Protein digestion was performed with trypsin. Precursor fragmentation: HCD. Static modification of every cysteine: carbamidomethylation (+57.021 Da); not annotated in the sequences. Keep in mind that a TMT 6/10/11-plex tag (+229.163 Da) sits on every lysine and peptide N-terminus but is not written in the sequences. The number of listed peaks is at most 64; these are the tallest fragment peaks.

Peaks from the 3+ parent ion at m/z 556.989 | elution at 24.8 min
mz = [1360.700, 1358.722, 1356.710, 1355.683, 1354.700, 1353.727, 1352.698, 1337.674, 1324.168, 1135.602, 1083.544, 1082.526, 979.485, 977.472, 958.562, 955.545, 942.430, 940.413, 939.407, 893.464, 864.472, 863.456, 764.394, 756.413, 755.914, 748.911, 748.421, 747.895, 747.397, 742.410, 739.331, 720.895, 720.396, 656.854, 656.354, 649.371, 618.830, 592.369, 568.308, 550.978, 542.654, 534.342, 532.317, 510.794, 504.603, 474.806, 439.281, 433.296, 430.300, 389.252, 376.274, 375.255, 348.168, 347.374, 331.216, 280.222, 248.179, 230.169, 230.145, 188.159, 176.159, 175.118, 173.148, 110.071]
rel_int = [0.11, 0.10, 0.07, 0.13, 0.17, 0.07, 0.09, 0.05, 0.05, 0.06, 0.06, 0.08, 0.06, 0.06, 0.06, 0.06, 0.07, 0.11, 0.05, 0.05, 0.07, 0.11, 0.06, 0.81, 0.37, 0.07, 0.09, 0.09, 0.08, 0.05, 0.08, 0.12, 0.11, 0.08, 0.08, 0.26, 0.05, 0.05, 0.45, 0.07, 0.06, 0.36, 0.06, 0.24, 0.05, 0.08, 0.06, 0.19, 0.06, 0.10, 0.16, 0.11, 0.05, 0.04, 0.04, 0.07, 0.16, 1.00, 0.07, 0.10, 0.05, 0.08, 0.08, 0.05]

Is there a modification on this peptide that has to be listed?
Yes. The peptide carries the following: oxidation to kynurenine on W2.

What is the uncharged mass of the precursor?
1667.945 Da. Working: subtract the proton mass 1.00728 from the m/z, then multiply by 3.

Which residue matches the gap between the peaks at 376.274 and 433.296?
The step is 57.022; glycine (G) has residue mass 57.021 and matches it.

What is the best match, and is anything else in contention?
KW(kyn)QDDTGK
Match probability: 0.90

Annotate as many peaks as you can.
intact tag at 230.169 | y1 at 376.274 | b2 2+ at 389.252 | y2 at 433.296 | b4 2+ at 510.794 | y3 at 534.342 | p-H2O 3+ at 550.978 | b5 2+ at 568.308 | b6 2+ at 618.830 | y4 at 649.371 | y5 at 764.394 | y7 at 1082.526 | b5 at 1135.602

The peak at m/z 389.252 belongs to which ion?
The ion at m/z 389.252 is b2 2+, corresponding to the first 2 residues (KW), charge 2+.

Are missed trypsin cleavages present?
Yes: after K1 (1 in all).

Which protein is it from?
Large ribosomal subunit protein uL3 (Rpl3, P27659, Mus musculus), residues 136 to 143.